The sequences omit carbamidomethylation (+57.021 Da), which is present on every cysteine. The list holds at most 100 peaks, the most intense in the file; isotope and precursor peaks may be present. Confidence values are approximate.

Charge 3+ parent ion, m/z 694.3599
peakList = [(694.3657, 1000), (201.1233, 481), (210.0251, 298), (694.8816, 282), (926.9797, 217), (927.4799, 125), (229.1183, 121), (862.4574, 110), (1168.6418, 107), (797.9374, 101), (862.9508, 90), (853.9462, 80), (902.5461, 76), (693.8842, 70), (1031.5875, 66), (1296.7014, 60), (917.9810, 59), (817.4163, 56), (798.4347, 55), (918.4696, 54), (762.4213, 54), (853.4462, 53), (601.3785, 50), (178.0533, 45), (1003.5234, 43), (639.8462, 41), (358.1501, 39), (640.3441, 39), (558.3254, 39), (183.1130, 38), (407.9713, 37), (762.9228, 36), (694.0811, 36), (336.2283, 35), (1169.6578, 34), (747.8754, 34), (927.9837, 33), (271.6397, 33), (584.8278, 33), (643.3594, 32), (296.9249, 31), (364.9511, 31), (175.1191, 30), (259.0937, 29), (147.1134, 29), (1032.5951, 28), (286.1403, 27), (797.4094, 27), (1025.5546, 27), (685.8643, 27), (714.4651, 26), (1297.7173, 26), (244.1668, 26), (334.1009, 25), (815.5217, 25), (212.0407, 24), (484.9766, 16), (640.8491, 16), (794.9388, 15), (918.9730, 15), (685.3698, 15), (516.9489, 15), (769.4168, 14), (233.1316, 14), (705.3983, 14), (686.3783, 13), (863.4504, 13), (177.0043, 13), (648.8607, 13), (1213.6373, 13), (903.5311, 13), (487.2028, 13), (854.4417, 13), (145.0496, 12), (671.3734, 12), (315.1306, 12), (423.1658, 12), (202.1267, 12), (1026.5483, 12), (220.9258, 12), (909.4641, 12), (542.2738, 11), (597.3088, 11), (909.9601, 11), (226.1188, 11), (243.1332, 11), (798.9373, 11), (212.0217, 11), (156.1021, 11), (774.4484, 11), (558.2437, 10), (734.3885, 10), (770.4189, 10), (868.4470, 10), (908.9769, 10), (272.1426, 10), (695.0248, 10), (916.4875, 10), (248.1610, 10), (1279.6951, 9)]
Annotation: y1 (147.1134) | y5 (601.3785) | y6 (714.4651) | y7 (815.5217) | y8 (902.5461) | y9 (1031.5875) | y10 (1168.6418) | y10 2+ (584.8278) | y11 (1296.7014) | y11 2+ (648.8607) | y12 2+ (705.3983) | y13 2+ (762.4213) | y14 2+ (797.9374) | y15 2+ (862.4574) | y16 2+ (926.9797) | b2 (229.1183) | b4 (487.2028) | b5 (558.2437) | y11-NH3 (1279.6951) | y11-H2O 2+ (639.8462) | y15-H2O 2+ (853.4462) | y15-NH3 2+ (853.9462) | y16-H2O 2+ (917.9810) | y16-NH3 2+ (918.4696) | a2 (201.1233) | prec 3+ (694.3657) | internal-LE (243.1332) | internal-EE (259.0937) | internal-EAN (315.1306) | a2 isotope (202.1267) | y11-H2O 2+ isotope (640.3441) | y11-H2O 2+ 2nd isotope (640.8491) | y13 2+ isotope (762.9228) | y14 2+ isotope (798.4347) | y14 2+ 2nd isotope (798.9373) | y15-NH3 2+ isotope (854.4417) | y16-NH3 2+ isotope (918.9730) | y16 2+ isotope (927.4799) | y16 2+ 2nd isotope (927.9837) | y9 isotope (1032.5951)
Top candidate: DLEEANIQHESTLANLRK (firm)
Mods: none; Monoisotopic mass: 2080.0549 Da; Precursor mass error: +1.4 ppm; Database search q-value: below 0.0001; Observed mass: 2080.058 Da; Order taken from the database: D1-L2, A14-R17

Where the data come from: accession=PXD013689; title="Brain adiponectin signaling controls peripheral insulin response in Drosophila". Sample organism: Drosophila melanogaster. Enzymatic digestion was performed using trypsin. Measured on Q Exactive.